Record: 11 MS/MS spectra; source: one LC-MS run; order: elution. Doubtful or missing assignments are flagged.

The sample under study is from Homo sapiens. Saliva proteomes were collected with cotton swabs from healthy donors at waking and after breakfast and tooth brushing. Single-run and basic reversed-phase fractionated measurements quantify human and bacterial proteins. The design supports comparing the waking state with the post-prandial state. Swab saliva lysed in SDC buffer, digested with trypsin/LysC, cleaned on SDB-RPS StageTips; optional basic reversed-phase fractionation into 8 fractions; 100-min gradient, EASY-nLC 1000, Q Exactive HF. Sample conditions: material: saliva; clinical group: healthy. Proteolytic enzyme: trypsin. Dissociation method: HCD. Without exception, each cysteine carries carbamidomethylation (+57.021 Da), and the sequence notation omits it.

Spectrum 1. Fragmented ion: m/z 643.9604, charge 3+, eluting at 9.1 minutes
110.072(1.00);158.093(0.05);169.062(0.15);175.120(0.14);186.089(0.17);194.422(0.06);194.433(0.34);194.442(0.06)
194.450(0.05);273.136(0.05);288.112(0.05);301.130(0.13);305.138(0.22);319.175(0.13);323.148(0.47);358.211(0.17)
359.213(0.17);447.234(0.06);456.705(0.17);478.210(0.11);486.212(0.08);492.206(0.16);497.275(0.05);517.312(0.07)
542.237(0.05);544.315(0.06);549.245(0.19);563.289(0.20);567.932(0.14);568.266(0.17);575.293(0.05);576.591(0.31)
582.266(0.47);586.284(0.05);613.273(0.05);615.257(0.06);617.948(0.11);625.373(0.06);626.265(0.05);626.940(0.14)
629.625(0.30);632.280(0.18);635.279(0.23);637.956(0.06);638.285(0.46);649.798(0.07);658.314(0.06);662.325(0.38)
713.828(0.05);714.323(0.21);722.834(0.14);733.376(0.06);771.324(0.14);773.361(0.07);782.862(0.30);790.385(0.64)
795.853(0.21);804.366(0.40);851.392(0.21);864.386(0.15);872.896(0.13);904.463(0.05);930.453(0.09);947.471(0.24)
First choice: GQHYEGSSHR[Deamidated]QSQQGSR
Assignment confidence: favoured, 75%
Competing matches: GQHYEGSSHRQ[Deamidated]SQQGSR [outside chance, 25%]
Positional isomers that this scan does not fully resolve.
Source protein: Cornulin (CRNN, Q9UBG3)
Peak annotations (first sequence):
175.120 y1
319.175 y3
447.234 y4
575.293 y5
662.325 y6
790.385 y7
947.471 y8
586.284 y10++
658.314 y12++
722.834 y13++
804.366 y14++
872.896 y15++
582.266 y15+++
186.089 b2
323.148 b3
486.212 b4
615.257 b5
492.206 b9++
773.361 y7-NH3
930.453 y8-NH3
649.798 y12-NH3++
713.828 y13-H2O++
714.323 y13-NH3++
795.853 y14-NH3++
864.386 y15-NH3++
169.062 b2-NH3
305.138 b3-H2O
626.265 b11-NH3++
158.093 a2
637.956 parent-H2O+++
638.285 parent-NH3+++
273.136 internal HY-CO
301.130 internal HY
110.072 imm H

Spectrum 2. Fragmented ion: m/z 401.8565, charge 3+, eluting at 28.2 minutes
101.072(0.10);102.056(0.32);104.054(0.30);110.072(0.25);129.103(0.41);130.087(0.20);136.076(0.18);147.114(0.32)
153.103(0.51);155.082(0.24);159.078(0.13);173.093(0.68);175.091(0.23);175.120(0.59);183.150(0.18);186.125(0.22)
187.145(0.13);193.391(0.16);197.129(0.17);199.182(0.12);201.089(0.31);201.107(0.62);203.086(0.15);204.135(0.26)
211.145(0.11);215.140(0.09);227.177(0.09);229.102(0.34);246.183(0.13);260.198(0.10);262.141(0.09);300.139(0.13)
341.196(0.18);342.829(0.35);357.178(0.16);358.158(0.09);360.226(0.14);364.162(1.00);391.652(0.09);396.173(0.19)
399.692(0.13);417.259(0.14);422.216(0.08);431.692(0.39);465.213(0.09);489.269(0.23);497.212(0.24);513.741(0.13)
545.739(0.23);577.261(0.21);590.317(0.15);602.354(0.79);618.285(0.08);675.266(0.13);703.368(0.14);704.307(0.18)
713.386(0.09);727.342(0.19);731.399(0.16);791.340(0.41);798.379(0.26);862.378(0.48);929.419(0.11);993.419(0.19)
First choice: LPMASSM[Oxidation]EHGK
Assignment confidence: secure, 99%
Competing matches: none close
PTMs: oxidation on M7
Bonds covered: 8 of 10
Source protein: Spectrin beta chain, non-erythrocytic 2 (SPTBN2, O15020)
Residues the ladder does not order: S6-E8
Peak annotations:
147.114 y1
204.135 y2
341.196 y3
704.307 y6
791.340 y7
396.173 y7++
862.378 y8
431.692 y8++
993.419 y9
497.212 y9++
545.739 y10++
364.162 y10+++
211.145 b2
129.103 y1-H2O
130.087 y1-NH3
186.125 y2-H2O
300.139 y5-H2O++
727.342 y7-CH4SO
798.379 y8-CH4SO
399.692 y8-CH4SO++
929.419 y9-CH4SO
465.213 y9-CH4SO++
513.741 y10-CH4SO++
183.150 a2
102.056 imm E
104.054 imm M
110.072 imm H

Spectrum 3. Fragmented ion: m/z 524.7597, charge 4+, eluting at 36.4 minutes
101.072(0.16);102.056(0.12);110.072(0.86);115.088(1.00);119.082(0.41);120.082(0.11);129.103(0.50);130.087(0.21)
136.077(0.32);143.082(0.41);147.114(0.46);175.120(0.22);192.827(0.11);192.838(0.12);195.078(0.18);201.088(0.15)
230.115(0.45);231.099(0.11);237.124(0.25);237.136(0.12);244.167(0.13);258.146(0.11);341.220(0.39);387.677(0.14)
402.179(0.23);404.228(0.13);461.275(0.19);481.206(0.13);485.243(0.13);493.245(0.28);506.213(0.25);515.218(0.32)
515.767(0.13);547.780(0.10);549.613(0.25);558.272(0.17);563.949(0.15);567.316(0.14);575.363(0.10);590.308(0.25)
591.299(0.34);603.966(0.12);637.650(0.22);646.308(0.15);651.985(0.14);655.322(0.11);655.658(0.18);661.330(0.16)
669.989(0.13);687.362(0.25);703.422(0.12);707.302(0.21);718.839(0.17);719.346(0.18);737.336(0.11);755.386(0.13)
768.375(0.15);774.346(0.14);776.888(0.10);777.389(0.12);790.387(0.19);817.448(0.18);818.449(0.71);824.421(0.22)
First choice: AATYHVDRSGN[Deamidated]VHHQFQK
Assignment confidence: probable, 90%
Competing matches: none close
PTMs: deamidation on N11
Bonds covered: 7 of 17
Residues the ladder does not order: T3-Y4, D7-V12, H14-Q17
Peak annotations:
147.114 y1
687.362 y5
824.421 y6
485.243 y12+++
776.888 y13++
563.949 y14+++
651.985 y16+++
143.082 b2
129.103 y1-H2O
130.087 y1-NH3
258.146 y2-NH3
404.228 y3-H2O
661.330 y11-NH3++
718.839 y12-NH3++
768.375 y13-NH3++
115.088 a2
402.179 internal TYH
101.072 imm Q
110.072 imm H
120.082 imm F
136.077 imm Y
719.346 y12-NH3++ M+1
777.389 y13++ M+1

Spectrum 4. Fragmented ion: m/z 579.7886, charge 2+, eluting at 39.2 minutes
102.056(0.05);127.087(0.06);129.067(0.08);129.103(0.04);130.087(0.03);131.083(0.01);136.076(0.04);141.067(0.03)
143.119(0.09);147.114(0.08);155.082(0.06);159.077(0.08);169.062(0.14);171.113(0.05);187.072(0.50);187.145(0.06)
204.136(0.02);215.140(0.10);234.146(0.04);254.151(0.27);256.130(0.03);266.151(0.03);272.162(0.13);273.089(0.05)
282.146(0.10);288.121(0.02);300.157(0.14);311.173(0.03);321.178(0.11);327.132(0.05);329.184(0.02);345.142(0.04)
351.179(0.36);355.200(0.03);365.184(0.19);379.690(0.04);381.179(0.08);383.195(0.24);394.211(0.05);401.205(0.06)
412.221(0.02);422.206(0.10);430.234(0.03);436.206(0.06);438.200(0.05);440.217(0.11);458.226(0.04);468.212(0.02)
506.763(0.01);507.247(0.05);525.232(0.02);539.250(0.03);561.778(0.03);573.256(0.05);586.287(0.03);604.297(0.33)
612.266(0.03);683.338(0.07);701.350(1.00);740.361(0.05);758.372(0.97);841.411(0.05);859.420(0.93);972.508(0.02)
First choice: EGITGPPADSSK
Assignment confidence: secure, 99%
Competing matches: none close
PTMs: none
Bonds covered: 10 of 11
Source protein: Calpastatin (CAST, P20810)
Residues the ladder does not order: E1-G2
Peak annotations:
147.114 y1
234.146 y2
321.178 y3
436.206 y4
507.247 y5
604.297 y6
701.350 y7
351.179 y7++
758.372 y8
379.690 y8++
859.420 y9
972.508 y10
187.072 b2
300.157 b3
401.205 b4
458.226 b5
129.103 y1-H2O
130.087 y1-NH3
586.287 y6-H2O
683.338 y7-H2O
740.361 y8-H2O
841.411 y9-H2O
169.062 b2-H2O
282.146 b3-H2O
383.195 b4-H2O
440.217 b5-H2O
102.056 a1
159.077 a2
272.162 a3
430.234 a5
127.087 internal GP-CO
143.119 internal GI-CO
155.082 internal GP
171.113 internal GI
187.145 internal IT-CO
215.140 internal IT
256.130 internal TGP
266.151 internal PPA
329.184 internal GITG
381.179 internal PPAD
468.212 internal PPADS

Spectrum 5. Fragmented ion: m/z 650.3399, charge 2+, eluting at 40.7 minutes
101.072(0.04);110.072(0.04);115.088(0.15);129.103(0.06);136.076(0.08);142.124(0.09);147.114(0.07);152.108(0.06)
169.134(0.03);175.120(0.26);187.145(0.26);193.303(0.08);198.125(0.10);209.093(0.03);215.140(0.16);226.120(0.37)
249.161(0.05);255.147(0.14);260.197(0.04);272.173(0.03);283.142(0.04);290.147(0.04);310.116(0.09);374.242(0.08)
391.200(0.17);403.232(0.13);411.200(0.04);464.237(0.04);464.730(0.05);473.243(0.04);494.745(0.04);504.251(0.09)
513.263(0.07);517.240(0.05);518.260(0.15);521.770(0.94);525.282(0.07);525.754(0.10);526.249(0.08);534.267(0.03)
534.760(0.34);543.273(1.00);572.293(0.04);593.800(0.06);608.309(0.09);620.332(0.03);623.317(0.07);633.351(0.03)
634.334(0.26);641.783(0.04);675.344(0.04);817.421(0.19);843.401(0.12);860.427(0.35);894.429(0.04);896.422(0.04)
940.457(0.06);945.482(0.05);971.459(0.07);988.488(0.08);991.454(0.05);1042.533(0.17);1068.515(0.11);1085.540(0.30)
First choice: LTPQGQR[Deamidated]DLDR
Assignment confidence: probable, 90%
Competing matches: LTPQGQ[Deamidated]RDLDR [outside chance, 10%]
Positional isomers that this scan does not fully resolve.
PTMs: citrullination on R7
Bonds covered: 9 of 10
Source protein: Small ribosomal subunit protein eS19 (RPS19, P39019)
Residues the ladder does not order: G5-Q6
Peak annotations (first sequence):
175.120 y1
290.147 y2
403.232 y3
518.260 y4
675.344 y5
860.427 y7
988.488 y8
494.745 y8++
1085.540 y9
543.273 y9++
593.800 y10++
215.140 b2
843.401 y7-NH3
971.459 y8-NH3
1068.515 y9-NH3
534.267 y9-H2O++
534.760 y9-NH3++
608.309 b6-NH3
187.145 a2
198.125 internal PQ-CO
226.120 internal PQ
283.142 internal PQG
411.200 internal PQGQ
101.072 imm Q

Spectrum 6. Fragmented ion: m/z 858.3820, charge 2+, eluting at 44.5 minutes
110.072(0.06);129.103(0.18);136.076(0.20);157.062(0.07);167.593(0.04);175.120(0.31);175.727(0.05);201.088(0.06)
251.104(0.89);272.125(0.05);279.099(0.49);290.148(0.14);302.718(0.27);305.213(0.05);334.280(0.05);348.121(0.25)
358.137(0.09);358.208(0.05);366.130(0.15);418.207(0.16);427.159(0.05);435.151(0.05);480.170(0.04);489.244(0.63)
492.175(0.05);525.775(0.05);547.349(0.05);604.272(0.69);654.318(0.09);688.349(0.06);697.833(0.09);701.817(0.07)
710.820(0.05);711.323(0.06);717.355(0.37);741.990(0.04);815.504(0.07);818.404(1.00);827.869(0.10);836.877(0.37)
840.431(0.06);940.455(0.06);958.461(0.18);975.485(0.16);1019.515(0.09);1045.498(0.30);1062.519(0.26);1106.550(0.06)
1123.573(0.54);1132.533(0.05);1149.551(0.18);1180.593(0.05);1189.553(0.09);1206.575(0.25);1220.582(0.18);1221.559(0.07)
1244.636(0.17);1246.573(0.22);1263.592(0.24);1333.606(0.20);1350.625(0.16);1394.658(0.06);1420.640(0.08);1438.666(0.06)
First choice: DYSSGGSSR[Deamidated]TLDAQDR
Assignment confidence: secure, 99%
Competing matches: none close
PTMs: citrullination on R9
Bonds covered: 14 of 15
Source protein: 182 kDa tankyrase-1-binding protein (TNKS1BP1, Q9C0C2)
Residues the ladder does not order: D1-Y2
Peak annotations:
175.120 y1
290.148 y2
418.207 y3
489.244 y4
604.272 y5
717.355 y6
818.404 y7
975.485 y8
1062.519 y9
1149.551 y10
1206.575 y11
1263.592 y12
1350.625 y13
279.099 b2
366.130 b3
958.461 y8-NH3
1045.498 y9-NH3
1132.533 y10-NH3
1189.553 y11-NH3
1246.573 y12-NH3
1333.606 y13-NH3
1420.640 y14-NH3
710.820 y14-NH3++
348.121 b3-H2O
435.151 b4-H2O
492.175 b5-H2O
251.104 a2
136.076 imm Y
711.323 y14-NH3++ M+1

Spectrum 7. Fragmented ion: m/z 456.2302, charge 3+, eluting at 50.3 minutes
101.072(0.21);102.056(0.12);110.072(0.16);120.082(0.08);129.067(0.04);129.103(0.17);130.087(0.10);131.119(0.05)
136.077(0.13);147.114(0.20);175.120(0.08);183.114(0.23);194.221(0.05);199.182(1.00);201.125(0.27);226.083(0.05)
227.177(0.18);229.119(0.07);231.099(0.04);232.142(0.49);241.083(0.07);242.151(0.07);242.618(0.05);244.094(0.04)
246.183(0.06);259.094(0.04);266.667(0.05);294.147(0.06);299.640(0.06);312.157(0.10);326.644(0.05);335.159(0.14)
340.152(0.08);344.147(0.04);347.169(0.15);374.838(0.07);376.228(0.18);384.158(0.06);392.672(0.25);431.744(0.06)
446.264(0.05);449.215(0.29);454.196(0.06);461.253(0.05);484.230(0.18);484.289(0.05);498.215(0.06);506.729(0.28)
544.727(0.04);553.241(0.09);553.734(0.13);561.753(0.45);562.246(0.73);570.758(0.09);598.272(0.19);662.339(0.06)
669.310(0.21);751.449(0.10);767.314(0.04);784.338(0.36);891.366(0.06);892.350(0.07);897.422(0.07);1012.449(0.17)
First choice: LIQN[Deamidated]LDANHDGR
Assignment confidence: secure, 99%
Competing matches: none close
PTMs: deamidation on N4
Bonds covered: 10 of 11
Source protein: Protein S100-A16 (S100A16, Q96FQ6)
Residues the ladder does not order: none
Peak annotations:
175.120 y1
232.142 y2
347.169 y3
484.230 y4
242.618 y4++
598.272 y5
299.640 y5++
669.310 y6
335.159 y6++
784.338 y7
392.672 y7++
897.422 y8
449.215 y8++
1012.449 y9
506.729 y9++
570.758 y10++
227.177 b2
326.644 y6-NH3++
767.314 y7-NH3
384.158 y7-NH3++
498.215 y9-NH3++
561.753 y10-H2O++
562.246 y10-NH3++
199.182 a2
201.125 internal N[Deamidated]L-CO
229.119 internal N[Deamidated]L
242.151 internal IQ
244.094 internal QN[Deamidated]
344.147 internal N[Deamidated]LD
101.072 imm Q
110.072 imm H

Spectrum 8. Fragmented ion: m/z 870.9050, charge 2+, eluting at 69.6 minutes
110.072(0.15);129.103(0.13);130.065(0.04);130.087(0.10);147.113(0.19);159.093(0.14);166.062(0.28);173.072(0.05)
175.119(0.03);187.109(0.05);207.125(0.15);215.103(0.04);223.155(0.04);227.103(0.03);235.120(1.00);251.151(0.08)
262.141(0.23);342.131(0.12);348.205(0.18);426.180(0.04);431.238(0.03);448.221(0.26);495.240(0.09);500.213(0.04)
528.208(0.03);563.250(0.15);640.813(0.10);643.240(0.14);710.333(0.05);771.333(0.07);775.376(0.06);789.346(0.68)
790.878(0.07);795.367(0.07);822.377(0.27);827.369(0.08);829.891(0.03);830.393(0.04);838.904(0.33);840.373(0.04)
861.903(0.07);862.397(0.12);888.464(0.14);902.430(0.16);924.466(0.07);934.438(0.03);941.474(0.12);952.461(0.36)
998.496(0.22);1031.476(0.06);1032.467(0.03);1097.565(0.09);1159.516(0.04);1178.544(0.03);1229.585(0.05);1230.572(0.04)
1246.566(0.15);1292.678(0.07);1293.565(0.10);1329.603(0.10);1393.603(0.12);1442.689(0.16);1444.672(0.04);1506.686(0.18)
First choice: PHLM[Oxidation]SQELPEDWDK
Assignment confidence: secure, 99%
Competing matches: none close
PTMs: oxidation on M4
Bonds covered: 11 of 13
Source protein: Protein disulfide-isomerase (P4HB, P07237)
Residues the ladder does not order: S5-Q6, P9-E10
Peak annotations:
147.113 y1
262.141 y2
448.221 y3
563.250 y4
789.346 y6
902.430 y7
1031.476 y8
1246.566 y10
1393.603 y11
1506.686 y12
822.377 y13++
235.120 b2
348.205 b3
495.240 b4
710.333 b6
952.461 b8
129.103 y1-H2O
130.087 y1-NH3
771.333 y6-H2O
1329.603 y11-CH4SO
1442.689 y12-CH4SO
775.376 b7-CH4SO
888.464 b8-CH4SO
1229.585 b11-CH4SO
207.125 a2
924.466 a8
838.904 parent-CH4SO++
861.903 parent-H2O++
862.397 parent-NH3++
223.155 internal HL-CO
227.103 internal PE
251.151 internal HL
342.131 internal PED
528.208 internal PEDW
643.240 internal PEDWD
110.072 imm H
159.093 imm W

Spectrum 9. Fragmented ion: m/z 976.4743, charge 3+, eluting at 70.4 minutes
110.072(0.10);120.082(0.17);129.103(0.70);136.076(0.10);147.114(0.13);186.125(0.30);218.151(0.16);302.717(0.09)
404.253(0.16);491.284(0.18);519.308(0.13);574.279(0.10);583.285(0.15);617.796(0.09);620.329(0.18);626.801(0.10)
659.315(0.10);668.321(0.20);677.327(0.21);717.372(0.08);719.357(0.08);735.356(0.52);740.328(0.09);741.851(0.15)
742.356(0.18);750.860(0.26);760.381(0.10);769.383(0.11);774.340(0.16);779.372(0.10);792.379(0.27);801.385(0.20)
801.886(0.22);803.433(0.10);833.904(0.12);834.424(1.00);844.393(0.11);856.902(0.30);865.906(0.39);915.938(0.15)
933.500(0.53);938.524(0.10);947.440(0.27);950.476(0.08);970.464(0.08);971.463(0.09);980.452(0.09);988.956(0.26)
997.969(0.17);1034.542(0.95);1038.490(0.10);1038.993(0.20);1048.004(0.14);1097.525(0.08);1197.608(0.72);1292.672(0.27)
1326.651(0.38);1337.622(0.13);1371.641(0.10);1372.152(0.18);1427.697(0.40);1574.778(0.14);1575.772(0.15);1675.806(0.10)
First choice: GKPVHHFM[Oxidation]NTSTFTEYTVVDESSVAK
Assignment confidence: secure, 99%
Competing matches: none close
PTMs: oxidation on M8
Bonds covered: 19 of 25
Source protein: All-trans-retinol dehydrogenase [NAD(+)] ADH7 (ADH7, P40394)
Residues the ladder does not order: G1-K2, P3-H5, H6-F7, N9-T10, S23-V24
Peak annotations:
147.114 y1
218.151 y2
404.253 y4
491.284 y5
620.329 y6
735.356 y7
834.424 y8
933.500 y9
1034.542 y10
1197.608 y11
1326.651 y12
1427.697 y13
1574.778 y14
1675.806 y15
1371.641 y24++
186.125 b2
519.308 b5
803.433 b7
950.476 b8
583.285 b10++
626.801 b11++
677.327 b12++
750.860 b13++
801.385 b14++
865.906 b15++
947.440 b16++
997.969 b17++
129.103 y1-H2O
779.372 y14-NH3++
574.279 b10-H2O++
617.796 b11-H2O++
668.321 b12-H2O++
741.851 b13-H2O++
792.379 b14-H2O++
856.902 b15-H2O++
988.956 b17-H2O++
1038.490 b18-H2O++
1038.993 b18-NH3++
970.464 parent-H2O+++
110.072 imm H
120.082 imm F
136.076 imm Y
742.356 b13-H2O++ M+1
801.886 b14++ M+1
1372.152 y24++ M+1
1575.772 y14 M+1

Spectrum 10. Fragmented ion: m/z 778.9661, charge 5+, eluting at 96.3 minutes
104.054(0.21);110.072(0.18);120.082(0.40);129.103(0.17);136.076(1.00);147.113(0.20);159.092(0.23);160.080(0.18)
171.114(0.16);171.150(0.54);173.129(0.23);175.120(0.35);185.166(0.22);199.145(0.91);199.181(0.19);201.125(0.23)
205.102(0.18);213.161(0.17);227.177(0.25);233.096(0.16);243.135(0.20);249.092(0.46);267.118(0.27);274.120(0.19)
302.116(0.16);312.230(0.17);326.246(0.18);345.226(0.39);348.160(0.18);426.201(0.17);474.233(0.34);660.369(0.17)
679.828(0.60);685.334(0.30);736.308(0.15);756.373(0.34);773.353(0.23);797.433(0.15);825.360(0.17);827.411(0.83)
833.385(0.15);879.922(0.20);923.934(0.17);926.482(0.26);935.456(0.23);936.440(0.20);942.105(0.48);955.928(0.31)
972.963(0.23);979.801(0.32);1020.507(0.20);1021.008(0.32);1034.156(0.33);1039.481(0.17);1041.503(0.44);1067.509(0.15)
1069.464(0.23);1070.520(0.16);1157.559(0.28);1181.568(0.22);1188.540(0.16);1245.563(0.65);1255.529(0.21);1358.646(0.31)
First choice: M[Oxidation]TVADGTVYIAQQMHFHWGGASSEISGSEHTVDGIR
Assignment confidence: probable, 90%
Competing matches: none close
PTMs: oxidation on M1
Bonds covered: 16 of 35
Source protein: Carbonic anhydrase 6 (CA6, P23280)
Residues the ladder does not order: M1-T2, A4-V8, A11-F16, G19-A21, S22-I25, G27-S28, T31-D33, G34-I35
Peak annotations:
175.120 y1
345.226 y3
660.369 y6
797.433 y7
926.482 y8
1070.520 y10
1157.559 y11
879.922 y18++
972.963 y19++
1041.503 y20++
942.105 y26+++
979.801 y27+++
1034.156 y28+++
249.092 b2
348.160 b3
1067.509 b10
773.353 b21+++
104.054 imm M
110.072 imm H
120.082 imm F
136.076 imm Y
159.092 imm W

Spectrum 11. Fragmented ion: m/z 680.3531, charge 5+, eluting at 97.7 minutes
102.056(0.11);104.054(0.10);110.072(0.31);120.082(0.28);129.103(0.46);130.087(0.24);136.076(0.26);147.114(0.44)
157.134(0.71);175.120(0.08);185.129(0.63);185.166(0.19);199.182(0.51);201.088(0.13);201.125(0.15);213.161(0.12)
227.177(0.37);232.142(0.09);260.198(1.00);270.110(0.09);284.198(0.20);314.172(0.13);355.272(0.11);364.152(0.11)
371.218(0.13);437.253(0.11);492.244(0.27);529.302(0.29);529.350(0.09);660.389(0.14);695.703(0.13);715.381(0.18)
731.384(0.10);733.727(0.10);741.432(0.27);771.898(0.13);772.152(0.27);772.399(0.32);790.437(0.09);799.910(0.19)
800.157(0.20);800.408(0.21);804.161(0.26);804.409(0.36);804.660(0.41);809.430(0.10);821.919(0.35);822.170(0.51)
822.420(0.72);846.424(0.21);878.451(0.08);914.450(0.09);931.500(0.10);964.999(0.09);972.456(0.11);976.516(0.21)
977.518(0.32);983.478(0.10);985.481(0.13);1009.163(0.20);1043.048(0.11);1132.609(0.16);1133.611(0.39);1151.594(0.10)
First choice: IAEYMNHLIDIGVAGFRLDASKHMWPGDIK
Assignment confidence: uncertain, 45%
Competing matches: IAEYMNHLIDIGVAGFRIDASKHMWPGDIK [uncertain, 45%]
The I/L forms fit the peaks equally well.
Peak annotations (first sequence):
147.114 y1
260.198 y2
529.302 y5
715.381 y6
846.424 y7
983.478 y8
492.244 y8++
964.999 y17++
1043.048 y19++
695.703 y19+++
809.430 y22+++
185.129 b2
314.172 b3
972.456 b8
129.103 y1-H2O
130.087 y1-NH3
157.134 a2
270.110 internal PGD
364.152 internal AEY
102.056 imm E
104.054 imm M
110.072 imm H
120.082 imm F
136.076 imm Y